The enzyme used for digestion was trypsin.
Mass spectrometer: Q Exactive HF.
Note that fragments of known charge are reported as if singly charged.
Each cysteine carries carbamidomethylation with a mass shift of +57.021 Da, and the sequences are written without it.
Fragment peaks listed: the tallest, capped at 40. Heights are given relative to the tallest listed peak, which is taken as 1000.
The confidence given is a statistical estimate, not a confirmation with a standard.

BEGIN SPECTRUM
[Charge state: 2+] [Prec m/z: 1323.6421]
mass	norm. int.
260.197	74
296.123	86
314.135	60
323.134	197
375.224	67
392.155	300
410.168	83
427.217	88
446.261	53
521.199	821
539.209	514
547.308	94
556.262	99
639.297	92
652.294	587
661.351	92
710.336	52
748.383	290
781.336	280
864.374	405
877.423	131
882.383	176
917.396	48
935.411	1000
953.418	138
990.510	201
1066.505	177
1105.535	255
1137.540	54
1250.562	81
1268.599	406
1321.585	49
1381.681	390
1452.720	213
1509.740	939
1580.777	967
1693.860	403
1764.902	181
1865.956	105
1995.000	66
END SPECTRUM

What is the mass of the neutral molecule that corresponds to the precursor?
Result 2645.270 Da; calc: (m/z − 1.00728) × 2.

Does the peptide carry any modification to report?
Yes. Modification(s): cyclisation to pyroglutamate on the N-terminus.

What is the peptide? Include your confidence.
[Gln->pyro-Glu]-QNPSELETAIAGALYDLESNTADLK 99%

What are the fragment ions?
260.197 -> y2, 375.224 -> y3, 446.261 -> y4, 547.308 -> y5, 661.351 -> y6, 748.383 -> y7, 877.423 -> y8, 990.510 -> y9, 1105.535 -> y10, 1268.599 -> y11, 1381.681 -> y12, 1452.720 -> y13, 1509.740 -> y14, 1580.777 -> y15, 1693.860 -> y16, 1764.902 -> y17, 1865.956 -> y18, 1995.000 -> y19, 323.134 -> b3, 410.168 -> b4, 539.209 -> b5, 652.294 -> b6, 781.336 -> b7, 882.383 -> b8, 953.418 -> b9, 1066.505 -> b10, 1137.540 -> b11, 392.155 -> b4-H2O, 521.199 -> b5-H2O, 864.374 -> b8-H2O, 935.411 -> b9-H2O, 296.123 -> int PSE-H2O, 314.135 -> int PSE, 427.217 -> int PSEL, 556.262 -> int PSELE

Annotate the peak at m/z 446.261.
Identity of m/z 446.261: y4 - the last 4 residues (ADLK), charge 1+.

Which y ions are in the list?
y2, y3, y4, y5, y6, y7, y8, y9, y10, y11, y12, y13, y14, y15, y16, y17, y18 and y19.

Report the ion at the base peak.
m/z 935.411 is labelled b9-H2O, which refers to the first 9 residues (QNPSELETA), charge 1+ after loss of water.

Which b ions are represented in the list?
b3, b4, b5, b6, b7, b8, b9, b10 and b11.